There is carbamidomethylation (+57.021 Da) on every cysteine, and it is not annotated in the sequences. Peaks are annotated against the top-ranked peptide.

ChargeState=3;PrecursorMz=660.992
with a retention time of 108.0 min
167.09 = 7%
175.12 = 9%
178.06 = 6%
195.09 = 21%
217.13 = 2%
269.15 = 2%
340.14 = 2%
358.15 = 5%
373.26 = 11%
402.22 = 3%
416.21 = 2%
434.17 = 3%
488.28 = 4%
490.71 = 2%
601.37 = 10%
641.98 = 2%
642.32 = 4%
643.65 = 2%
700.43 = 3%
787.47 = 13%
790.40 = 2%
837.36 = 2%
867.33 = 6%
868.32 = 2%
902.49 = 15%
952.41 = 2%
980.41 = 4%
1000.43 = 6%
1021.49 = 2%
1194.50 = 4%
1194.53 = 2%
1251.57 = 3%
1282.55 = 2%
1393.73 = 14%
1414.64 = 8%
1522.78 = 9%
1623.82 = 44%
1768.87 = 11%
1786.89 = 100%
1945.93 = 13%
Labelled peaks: 167.09 = a_2, 175.12 = y_1, 195.09 = b_2, 340.14 = b_3-H2O, 358.15 = b_3, 373.26 = y_3, 434.17 = b_8^2+, 488.28 = y_4, 490.71 = b_9^2+, 601.37 = y_5, 641.98 = y_17^3+, 700.43 = y_6, 787.47 = y_7, 867.33 = b_8, 902.49 = y_8, 952.41 = a_9, 980.41 = b_9, 1194.50 = b_11, 1393.73 = y_13, 1522.78 = y_14, 1623.82 = y_15, 1768.87 = y_16-H2O, 1786.89 = y_16
Sequence: GHYTEGAELVDSVLDVVR with a sodium ion in place of a proton (+21.982 Da); the site is not settled
Match confidence: 0.90

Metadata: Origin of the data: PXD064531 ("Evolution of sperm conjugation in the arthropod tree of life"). Conditions of this sample: organism: Cuerna striata; material: spermatostyles (pooled from several males); extract: SDS-PAGE gel slice, in-gel tryptic digest; fraction: gel slice 2. The enzyme used for digestion was trypsin. Instrument: Orbitrap Fusion Lumos.